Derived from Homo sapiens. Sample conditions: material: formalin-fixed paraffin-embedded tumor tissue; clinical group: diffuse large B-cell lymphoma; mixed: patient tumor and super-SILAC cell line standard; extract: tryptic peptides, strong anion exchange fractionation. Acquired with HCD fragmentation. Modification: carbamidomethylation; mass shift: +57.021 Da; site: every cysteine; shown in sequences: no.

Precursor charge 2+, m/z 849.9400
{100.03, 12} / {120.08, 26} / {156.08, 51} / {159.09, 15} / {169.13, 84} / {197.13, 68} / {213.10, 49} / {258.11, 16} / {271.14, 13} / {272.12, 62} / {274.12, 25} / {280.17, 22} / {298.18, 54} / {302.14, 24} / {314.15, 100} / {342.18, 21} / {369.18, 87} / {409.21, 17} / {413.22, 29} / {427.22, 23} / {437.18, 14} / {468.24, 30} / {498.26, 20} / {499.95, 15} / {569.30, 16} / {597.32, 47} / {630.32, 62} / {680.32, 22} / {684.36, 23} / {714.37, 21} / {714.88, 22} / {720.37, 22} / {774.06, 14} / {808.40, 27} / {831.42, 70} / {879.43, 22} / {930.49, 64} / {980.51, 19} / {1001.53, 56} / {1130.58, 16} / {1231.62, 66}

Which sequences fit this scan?
(+43.01)-DLPVTEAVFSALVTGH
Estimated probability: 99%

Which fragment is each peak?
314.15 (y(3)+), 369.18 (b(3)+), 169.13 (int PV-CO), 831.42 (y(8)+), 197.13 (int PV), 1231.62 (y(12)+), 930.49 (y(9)+), 272.12 (b(2)+), 1001.53 (y(10)+), 298.18 (int PVT), 156.08 (y(1)+), 213.10 (y(2)+), 597.32 (int PVTEAV), 468.24 (b(4)+), 413.22 (y(4)+), 120.08 (Imm-F), 302.14 (int TEA), 427.22 (int PVTE), 684.36 (y(7)+), 680.32 (b(6)-H2O+), 280.17 (int PVT-H2O), 714.37 (y(14)++), 1130.58 (y(11)+), 569.30 (b(5)+)

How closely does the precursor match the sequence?
The theoretical m/z is 849.9385, which gives an error of +1.8 ppm.

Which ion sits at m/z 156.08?
m/z 156.08 = y(1)+; the last residue (H), charge 1+.

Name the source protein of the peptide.
Leucine-rich PPR motif-containing protein, mitochondrial (LRPPRC, P42704), residues 227 to 242.